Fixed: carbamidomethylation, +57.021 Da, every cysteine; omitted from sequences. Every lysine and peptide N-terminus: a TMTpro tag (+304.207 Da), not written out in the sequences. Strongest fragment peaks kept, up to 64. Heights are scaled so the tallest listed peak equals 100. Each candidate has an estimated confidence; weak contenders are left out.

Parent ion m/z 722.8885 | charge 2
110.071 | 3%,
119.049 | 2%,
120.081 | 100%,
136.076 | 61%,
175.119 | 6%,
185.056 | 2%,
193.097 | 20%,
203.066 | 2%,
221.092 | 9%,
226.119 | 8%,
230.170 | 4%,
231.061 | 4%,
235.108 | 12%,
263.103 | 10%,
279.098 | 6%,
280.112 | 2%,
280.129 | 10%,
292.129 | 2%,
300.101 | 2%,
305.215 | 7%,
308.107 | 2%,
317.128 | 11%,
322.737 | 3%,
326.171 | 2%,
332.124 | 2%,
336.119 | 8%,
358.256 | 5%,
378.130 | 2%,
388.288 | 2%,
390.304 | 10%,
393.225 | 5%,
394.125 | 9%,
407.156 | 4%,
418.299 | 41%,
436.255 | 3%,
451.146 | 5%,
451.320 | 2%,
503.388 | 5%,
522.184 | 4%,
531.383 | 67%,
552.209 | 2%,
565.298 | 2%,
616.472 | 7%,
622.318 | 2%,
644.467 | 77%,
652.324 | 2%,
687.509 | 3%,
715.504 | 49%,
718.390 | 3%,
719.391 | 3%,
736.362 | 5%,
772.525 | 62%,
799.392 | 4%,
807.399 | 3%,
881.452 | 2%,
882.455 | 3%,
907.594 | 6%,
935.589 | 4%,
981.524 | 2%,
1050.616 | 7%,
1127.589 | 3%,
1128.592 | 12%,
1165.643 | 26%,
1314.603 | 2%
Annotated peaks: 280.13 is y2, 418.30 is b1, 531.38 is b2, 644.47 is b3, 715.50 is b4, 772.53 is b5, 935.59 is b6, 1050.62 is b7, 1165.64 is b8, 263.10 is y2-NH3, 378.13 is y3-NH3, 390.30 is a1, 503.39 is a2, 616.47 is a3, 687.51 is a4, 907.59 is a6, 193.10 is internal GY-CO, 203.07 is internal DD-CO, 221.09 is internal GY, 231.06 is internal DD, 279.10 is internal YD, 292.13 is internal AGY, 336.12 is internal GYD, 394.13 is internal YDD, 407.16 is internal AGYD, 451.15 is internal GYDD, 120.08 is F immonium, 136.08 is Y immonium, 305.22 is intact tag
Suggested sequence: LLLAGYDDFN (firm)
PTMs: only the fixed ones; Elemental formula: C61[13C]7H102N12[15N]2O20; Precursor neutral mass: 1443.762 Da

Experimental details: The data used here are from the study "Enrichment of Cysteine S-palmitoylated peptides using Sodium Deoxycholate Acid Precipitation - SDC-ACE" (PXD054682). The study covers Acyrthosiphon pisum and Mus musculus. The sample: material: tissue membrane protein fraction (pooled TMT mix of six tissues); tmt channels: kidney, heart, brain, liver, brown adipose tissue, white adipose tissue (2 replicates each), tissue mixture; extract: SDC-ACE enriched de-palmitoylated peptides; method: TMTpro labelling, high pH RP fractionation, Orbitrap Exploris 480, HCD; fraction: high pH fraction 04. Protease for the digest: trypsin. Fragmentation was done with HCD.